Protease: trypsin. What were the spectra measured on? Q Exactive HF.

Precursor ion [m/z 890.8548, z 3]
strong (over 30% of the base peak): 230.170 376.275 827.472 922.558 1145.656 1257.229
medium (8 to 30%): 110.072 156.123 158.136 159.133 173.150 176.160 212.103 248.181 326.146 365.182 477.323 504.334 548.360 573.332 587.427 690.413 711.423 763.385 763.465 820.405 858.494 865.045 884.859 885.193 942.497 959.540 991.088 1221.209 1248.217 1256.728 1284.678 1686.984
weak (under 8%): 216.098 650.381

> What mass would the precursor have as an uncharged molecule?
Mass (neutral) 2669.543 Da, computed as (m/z − 1.00728) × 3.

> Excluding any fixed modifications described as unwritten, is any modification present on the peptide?
Yes, the peptide is modified: a TMT 6/10/11-plex tag on the N-terminus, a TMT 6/10/11-plex tag on K1, a TMT 6/10/11-plex tag on K9 and a TMT 6/10/11-plex tag on K14.

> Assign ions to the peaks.
intact tag 230.170
y1 376.275
b10++ 922.558
y4 827.472
b6 1145.656
y2 504.334
y3 690.413
y8++ 763.465
p-NH3+++ 885.193
b6++ 573.332
y5 942.497
b1 587.427
b11++ 991.088
p-H2O+++ 884.859
b9++ 865.045
immonium H 110.072
y6++ 650.381
internal QS 216.098

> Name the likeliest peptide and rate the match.
[TMT6plex]-K[TMT6plex]QSVEDILK[TMT6plex]DHWQK[TMT6plex] (high, 99%)

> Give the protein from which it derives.
Phosphoglucomutase-1 (PGM1, F6X8Q2), residues 406 to 419.

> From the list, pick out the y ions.
y1, y2, y3, y4, y5, y6 and y8.

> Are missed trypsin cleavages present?
Missed after K1 and K9; count 2.

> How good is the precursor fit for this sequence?
Using the theoretical m/z of 890.8631, one obtains an error of -9.4 ppm.